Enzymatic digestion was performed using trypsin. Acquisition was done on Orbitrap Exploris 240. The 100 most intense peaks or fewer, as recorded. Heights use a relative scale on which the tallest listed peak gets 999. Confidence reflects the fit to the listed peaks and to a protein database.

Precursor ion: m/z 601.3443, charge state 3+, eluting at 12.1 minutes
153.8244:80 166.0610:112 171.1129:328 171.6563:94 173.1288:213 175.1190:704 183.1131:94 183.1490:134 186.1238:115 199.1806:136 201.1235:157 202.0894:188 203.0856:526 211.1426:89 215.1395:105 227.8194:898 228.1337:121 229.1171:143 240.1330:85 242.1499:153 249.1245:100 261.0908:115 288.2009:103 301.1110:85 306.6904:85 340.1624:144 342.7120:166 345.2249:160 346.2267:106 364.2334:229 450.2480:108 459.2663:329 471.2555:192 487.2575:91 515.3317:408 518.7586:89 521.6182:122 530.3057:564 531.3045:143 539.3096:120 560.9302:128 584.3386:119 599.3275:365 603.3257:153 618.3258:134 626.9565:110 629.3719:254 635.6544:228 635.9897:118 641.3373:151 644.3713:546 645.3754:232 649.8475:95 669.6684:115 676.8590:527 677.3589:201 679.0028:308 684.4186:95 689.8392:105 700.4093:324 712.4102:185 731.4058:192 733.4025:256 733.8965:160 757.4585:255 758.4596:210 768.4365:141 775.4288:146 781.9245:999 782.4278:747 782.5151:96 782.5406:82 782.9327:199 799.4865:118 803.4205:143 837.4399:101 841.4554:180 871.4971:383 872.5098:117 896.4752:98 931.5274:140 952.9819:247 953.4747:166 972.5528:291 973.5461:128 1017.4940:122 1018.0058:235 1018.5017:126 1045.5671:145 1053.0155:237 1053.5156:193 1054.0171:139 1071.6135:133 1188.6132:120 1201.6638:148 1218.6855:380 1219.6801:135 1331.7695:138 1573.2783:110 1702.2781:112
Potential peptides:
- IGDGKIFVTNLEQVIR (0.99)
PTMs: none; Mass error: +0.7 ppm; Matched intensity: 25%; Cleavages seen: 11 of 15; Measured neutral mass: 1801.011 Da; Residues the ladder does not order: I1-G2, D3-K5, Q13-V14
Peak identities: {"171.1129": "b2", "175.1190": "y1", "288.2009": "y2", "471.2555": "b5", "515.3317": "y4", "584.3386": "b6", "644.3713": "y5", "645.3754": "y5 isotope", "731.4058": "b7", "757.4585": "y6", "758.4596": "y6 isotope", "871.4971": "y7", "931.5274": "b9", "972.5528": "y8", "1045.5671": "b10", "1071.6135": "y9", "1201.6638": "y10-NH3", "1218.6855": "y10", "1219.6801": "y10 isotope", "1331.7695": "y11"}